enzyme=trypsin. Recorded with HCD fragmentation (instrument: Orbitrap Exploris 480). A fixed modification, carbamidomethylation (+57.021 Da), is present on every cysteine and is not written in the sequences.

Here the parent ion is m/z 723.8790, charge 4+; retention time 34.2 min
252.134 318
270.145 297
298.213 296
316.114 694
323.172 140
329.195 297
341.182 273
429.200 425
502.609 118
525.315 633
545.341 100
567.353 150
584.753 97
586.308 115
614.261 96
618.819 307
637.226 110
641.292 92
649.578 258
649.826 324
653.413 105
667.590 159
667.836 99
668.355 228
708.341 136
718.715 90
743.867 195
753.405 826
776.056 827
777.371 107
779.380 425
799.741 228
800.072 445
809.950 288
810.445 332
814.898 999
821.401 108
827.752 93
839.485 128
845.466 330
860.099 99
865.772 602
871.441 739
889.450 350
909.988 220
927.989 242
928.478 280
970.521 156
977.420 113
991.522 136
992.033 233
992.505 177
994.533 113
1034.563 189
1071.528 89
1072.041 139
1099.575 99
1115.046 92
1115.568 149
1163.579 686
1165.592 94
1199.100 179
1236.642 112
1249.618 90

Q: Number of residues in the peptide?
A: 26 residues long.

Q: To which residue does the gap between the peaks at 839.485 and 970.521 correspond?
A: The spacing of 131.036 matches methionine (M), whose residue mass is 131.040.

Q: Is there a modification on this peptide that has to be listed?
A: Negative.

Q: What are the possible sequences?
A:
1. IIAPTAPSCYEALGLVHEMWKPVPGR (0.99)

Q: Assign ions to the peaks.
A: 252.134 (internal APT-H2O); 270.145 (internal APT); 298.213 (b3+); 329.195 (y3+); 341.182 (internal APTA); 502.609 (y13+++); 525.315 (y5+); 567.353 (b6+); 614.261 (internal PTAPSC); 618.819 (y10++); 637.226 (internal PSCYE); 649.578 (y23++++); 649.826 (y23++++ iso1); 653.413 (y6+); 668.355 (y11++); 753.405 (y13++); 776.056 (y20+++); 799.741 (y21+++); 800.072 (y21+++ iso1); 809.950 (y14++); 810.445 (y14++ iso1); 839.485 (y7+); 845.466 (y15++); 865.772 (y23+++); 889.450 (y24+++); 909.988 (y16++); 970.521 (y8+); 991.522 (y17++); 1071.528 (y18++); 1099.575 (y9+); 1115.046 (y19++); 1163.579 (y20++); 1199.100 (y21++); 1236.642 (y10+); 1249.618 (y22++)